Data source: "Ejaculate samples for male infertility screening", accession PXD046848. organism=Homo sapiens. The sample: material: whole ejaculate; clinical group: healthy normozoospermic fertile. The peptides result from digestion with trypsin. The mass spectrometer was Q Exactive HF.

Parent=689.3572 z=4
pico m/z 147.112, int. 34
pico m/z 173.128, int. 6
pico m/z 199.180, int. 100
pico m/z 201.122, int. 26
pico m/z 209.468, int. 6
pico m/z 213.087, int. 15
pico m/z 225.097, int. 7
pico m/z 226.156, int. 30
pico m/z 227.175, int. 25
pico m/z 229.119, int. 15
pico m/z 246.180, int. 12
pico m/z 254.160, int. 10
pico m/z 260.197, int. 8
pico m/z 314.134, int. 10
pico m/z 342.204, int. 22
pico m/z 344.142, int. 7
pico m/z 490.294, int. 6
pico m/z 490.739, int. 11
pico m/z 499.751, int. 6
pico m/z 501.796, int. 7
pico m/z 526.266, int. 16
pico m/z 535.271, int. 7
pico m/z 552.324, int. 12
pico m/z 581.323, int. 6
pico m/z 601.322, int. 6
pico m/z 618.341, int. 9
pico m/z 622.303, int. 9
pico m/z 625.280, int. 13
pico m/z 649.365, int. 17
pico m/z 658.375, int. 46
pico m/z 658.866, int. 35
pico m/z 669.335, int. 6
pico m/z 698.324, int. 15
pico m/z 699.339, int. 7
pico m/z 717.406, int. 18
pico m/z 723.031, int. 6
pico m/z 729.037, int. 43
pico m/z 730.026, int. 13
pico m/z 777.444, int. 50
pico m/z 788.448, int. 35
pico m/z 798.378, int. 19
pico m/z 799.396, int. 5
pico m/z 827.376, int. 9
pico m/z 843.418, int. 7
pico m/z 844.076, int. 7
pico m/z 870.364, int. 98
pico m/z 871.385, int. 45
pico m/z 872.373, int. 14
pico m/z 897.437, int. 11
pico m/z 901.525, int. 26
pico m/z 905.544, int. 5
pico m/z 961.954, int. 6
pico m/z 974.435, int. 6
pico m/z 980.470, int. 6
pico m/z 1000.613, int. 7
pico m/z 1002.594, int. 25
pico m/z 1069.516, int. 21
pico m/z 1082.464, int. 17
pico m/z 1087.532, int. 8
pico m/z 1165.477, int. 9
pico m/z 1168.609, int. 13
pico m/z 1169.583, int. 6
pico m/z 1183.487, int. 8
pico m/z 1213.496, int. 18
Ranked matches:
1. LLDLDPRPTMDGDPDTPKPVSFTVK (confidence 90%)
Modified residues: none
Molecular formula: C122H196N30O40S
Precursor mass error: +1.9 ppm
Share of listed intensity explained: 41%
Bonds covered: 11 of 24
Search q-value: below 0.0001
Taxon: Homo sapiens
Order taken from the database: L4-D5, P6-D13, P14-D15, P19-V20, S21-T23
Assigned peaks: a2 (199.180) | y7 (777.444) | y12 2+ (658.375) | y20 3+ (729.037) | y1 (147.112) | y9 (1002.594) | b2 (227.175) | b3 (342.204) | b6-H2O (649.365) | int. PRPTMD (698.324) | y10 2+ (552.324) | y2 (246.180) | int. PDT (314.134) | b20 2+ (1087.532) | y23 3+ (843.418) | int. DLD (344.142) | y9 2+ (501.796) | y11-NH3 2+ (601.322) | y5 (581.323) | b18-H2O 2+ (980.470) | y8 (905.544)